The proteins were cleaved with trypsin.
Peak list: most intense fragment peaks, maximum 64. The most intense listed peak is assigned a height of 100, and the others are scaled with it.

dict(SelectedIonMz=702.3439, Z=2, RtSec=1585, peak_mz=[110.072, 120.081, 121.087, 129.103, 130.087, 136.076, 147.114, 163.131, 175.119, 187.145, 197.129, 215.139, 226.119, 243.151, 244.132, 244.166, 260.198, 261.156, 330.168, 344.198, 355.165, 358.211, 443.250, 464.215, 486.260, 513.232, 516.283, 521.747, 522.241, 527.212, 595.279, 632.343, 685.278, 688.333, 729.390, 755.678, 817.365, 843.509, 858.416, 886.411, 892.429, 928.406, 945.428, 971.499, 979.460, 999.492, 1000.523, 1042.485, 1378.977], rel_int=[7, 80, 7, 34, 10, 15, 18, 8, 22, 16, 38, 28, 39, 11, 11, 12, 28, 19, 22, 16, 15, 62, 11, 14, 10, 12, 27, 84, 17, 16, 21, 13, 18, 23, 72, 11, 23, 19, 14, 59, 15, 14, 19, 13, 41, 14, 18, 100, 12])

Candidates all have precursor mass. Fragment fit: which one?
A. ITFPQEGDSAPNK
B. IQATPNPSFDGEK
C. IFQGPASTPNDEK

A.

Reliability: 99%
Peak identities:
120.081: F immonium
129.103: y1-H2O
130.087: y1-NH3
147.114: y1
187.145: a2
197.129: b2-H2O
215.139: b2
226.119: internal PQ
244.132: y2-NH3
261.156: y2
344.198: b3-H2O
355.165: internal PQE
358.211: y3
464.215: y9-H2O++
513.232: y10-NH3++
516.283: y5
521.747: y10++
527.212: internal PQEGD
595.279: y11++
688.333: y7
817.365: y8
928.406: y9-NH3
945.428: y9
1042.485: y10